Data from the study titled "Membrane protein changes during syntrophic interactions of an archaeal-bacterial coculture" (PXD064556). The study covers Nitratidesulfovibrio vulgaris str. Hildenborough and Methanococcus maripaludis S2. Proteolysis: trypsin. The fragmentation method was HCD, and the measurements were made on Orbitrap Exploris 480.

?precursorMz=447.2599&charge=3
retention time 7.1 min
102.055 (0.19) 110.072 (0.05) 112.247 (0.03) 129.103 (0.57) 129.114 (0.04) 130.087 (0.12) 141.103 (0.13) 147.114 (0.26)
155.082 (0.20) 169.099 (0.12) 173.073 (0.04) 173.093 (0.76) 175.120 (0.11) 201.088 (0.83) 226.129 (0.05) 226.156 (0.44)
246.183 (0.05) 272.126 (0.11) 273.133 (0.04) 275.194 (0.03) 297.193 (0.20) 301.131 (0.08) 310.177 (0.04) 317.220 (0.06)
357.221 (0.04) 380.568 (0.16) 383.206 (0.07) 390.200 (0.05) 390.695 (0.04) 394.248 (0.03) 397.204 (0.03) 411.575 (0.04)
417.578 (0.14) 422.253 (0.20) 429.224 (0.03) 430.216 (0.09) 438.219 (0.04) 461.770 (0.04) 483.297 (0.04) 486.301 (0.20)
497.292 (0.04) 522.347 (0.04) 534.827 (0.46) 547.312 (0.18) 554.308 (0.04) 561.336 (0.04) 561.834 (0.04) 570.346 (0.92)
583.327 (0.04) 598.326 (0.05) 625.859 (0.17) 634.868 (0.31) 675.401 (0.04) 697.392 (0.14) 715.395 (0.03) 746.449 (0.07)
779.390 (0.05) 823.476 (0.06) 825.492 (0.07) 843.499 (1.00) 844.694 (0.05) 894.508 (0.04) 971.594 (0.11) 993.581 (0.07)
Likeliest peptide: AEAPKPAKTEAVK
Match probability: 0.99
PTMs: none
Calculated mass: 1338.7507 Da
Bonds covered: 12 of 12
Observed mass: 1338.758 Da
Stretches of unproven order: none
Assignments: 102.055 (imm. E), 129.103 (y1-H2O), 130.087 (y1-NH3), 141.103 (int. AP-CO), 147.114 (y1), 169.099 (int. AP), 173.093 (a2), 201.088 (b2), 226.156 (int. PK), 246.183 (y2), 272.126 (b3), 297.193 (int. APK), 317.220 (y3), 380.568 (y11+++), 394.248 (int. APKP), 422.253 (y8++), 486.301 (y9++), 534.827 (y10++), 547.312 (y5), 561.336 (y11-H2O++), 561.834 (y11-NH3++), 570.346 (y11++), 598.326 (int. PAKTEA), 625.859 (y12-H2O++), 634.868 (y12++), 675.401 (y6), 746.449 (y7), 825.492 (y8-H2O), 843.499 (y8), 894.508 (b9), 971.594 (y9)